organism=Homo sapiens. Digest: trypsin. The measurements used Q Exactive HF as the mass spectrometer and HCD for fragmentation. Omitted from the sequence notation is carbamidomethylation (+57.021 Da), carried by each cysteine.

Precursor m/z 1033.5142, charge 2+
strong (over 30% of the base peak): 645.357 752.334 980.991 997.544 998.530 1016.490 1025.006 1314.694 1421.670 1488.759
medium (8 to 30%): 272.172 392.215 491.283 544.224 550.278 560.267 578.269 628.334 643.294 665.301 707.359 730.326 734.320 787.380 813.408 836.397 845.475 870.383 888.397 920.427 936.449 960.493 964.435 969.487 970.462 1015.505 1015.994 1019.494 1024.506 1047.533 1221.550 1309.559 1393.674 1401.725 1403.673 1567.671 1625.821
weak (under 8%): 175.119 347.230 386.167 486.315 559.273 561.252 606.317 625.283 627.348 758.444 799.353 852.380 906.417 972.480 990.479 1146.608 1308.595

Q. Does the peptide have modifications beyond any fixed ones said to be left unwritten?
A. No, none.

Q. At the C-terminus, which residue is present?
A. It is lysine (K).

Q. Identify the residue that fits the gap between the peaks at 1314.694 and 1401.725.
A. The interval measures 87.031 and matches serine (S), residue mass 87.032.

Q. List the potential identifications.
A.
#1 AGPSQHSSPAVSDSLPSNSLK, 0.99

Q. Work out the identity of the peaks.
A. {"347.230": "y3", "386.167": "int. PSNS", "550.278": "a6", "578.269": "b6", "627.348": "y6-18", "628.334": "y6-17", "645.357": "y6", "665.301": "b7", "734.320": "b8-18", "752.334": "b8", "758.444": "y7", "813.408": "y16^2", "845.475": "y8", "920.427": "b10", "960.493": "y9", "969.487": "y19^2", "1019.494": "b11", "1024.506": "precursor-18^2", "1025.006": "precursor-17^2", "1047.533": "y10", "1146.608": "y11", "1221.550": "b13", "1308.595": "b14", "1314.694": "y13", "1393.674": "a15", "1401.725": "y14", "1403.673": "b15-18", "1421.670": "b15", "1488.759": "y15", "1625.821": "y16"}

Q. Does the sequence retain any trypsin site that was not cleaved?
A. The peptide contains none.

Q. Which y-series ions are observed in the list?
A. y3, y6, y7, y8, y9, y10, y11, y13, y14, y15, y16 and y19.